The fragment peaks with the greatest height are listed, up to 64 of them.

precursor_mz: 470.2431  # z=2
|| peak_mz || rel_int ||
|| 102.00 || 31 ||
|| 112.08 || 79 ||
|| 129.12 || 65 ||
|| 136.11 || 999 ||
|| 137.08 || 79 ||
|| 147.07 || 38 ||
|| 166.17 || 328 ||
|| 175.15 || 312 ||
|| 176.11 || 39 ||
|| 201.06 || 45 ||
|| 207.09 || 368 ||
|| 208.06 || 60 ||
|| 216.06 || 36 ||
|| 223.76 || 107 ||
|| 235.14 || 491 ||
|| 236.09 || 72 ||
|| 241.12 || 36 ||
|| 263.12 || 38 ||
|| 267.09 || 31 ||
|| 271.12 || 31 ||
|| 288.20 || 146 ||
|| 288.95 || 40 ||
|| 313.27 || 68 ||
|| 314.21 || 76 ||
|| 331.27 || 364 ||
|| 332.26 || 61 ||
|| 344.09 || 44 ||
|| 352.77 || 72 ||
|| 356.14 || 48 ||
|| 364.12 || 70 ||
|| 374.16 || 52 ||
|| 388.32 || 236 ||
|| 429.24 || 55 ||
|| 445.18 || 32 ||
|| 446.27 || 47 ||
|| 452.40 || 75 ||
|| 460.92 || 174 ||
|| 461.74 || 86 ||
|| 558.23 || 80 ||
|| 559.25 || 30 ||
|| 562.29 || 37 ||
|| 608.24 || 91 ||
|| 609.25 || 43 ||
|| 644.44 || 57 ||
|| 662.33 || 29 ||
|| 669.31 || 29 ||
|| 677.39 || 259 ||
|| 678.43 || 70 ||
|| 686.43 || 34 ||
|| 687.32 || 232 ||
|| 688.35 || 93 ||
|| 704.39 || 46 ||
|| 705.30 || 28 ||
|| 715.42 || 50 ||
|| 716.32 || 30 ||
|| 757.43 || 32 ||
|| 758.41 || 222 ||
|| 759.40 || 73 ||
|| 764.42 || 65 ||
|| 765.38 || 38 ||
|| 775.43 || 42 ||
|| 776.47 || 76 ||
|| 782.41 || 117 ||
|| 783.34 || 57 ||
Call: SSRDYRR
Reliability: low
Other possibilities: SSRYDRR (very low)
Neutral mass: 938.472 Da
Peak identities (best match): imm Y at 136.11 | a2 at 147.07 | y1 or b2 at 175.15 | b4++ at 223.76 | y2 or b3 at 331.27 | b4-NH3 at 429.24 | b4 at 446.27

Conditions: The sample was prepared from Homo sapiens. Peptides were generated by digestion with trypsin. Fragmentation was carried out by HCD, with Orbitrap Eclipse as the instrument. MS2 resolution: low (0.5 m/z tolerance).